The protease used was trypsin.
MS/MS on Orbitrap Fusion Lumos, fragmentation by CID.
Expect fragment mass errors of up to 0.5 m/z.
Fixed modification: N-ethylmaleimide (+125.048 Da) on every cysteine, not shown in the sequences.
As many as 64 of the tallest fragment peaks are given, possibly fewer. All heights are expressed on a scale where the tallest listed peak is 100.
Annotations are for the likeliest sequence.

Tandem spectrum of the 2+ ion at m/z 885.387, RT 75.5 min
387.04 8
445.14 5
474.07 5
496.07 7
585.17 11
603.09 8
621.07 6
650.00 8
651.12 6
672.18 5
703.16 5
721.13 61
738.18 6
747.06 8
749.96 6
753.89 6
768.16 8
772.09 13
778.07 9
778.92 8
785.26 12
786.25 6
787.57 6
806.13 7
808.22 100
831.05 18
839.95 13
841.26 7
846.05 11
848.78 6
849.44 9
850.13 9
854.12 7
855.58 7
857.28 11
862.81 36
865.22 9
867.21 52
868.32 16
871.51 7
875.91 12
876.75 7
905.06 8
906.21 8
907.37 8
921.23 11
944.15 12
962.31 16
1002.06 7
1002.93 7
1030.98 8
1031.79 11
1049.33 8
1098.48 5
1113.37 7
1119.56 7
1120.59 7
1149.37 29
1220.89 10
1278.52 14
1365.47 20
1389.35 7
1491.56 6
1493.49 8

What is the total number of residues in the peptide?
15 residues long.

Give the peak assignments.
496.07 (y(4)), 721.13 (y(6)), 808.22 (y(7)), 921.23 (y(8)), 1149.37 (y(9)), 1278.52 (y(10)), 1365.47 (y(11)), 1493.49 (y(13)), 621.07 (b(6)), 962.31 (b(8)), 1049.33 (b(9)), 1389.35 (b(12)), 703.16 (y(6)-H2O), 387.04 (b(4)-H2O), 474.07 (b(5)-H2O), 603.09 (b(6)-H2O), 831.05 (b(7)-H2O), 944.15 (b(8)-H2O)

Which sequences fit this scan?
EFGASECISPQDFSK (almost certain)

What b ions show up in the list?
b6, b8, b9 and b12.

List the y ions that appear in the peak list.
y4, y6, y7, y8, y9, y10, y11 and y13.

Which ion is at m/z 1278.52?
m/z 1278.52 is due to y(10), that is, the last 10 residues (ECISPQDFSK), charge 1+.

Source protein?
Alcohol dehydrogenase class-3 (Adh5, P28474), residues 234 to 248.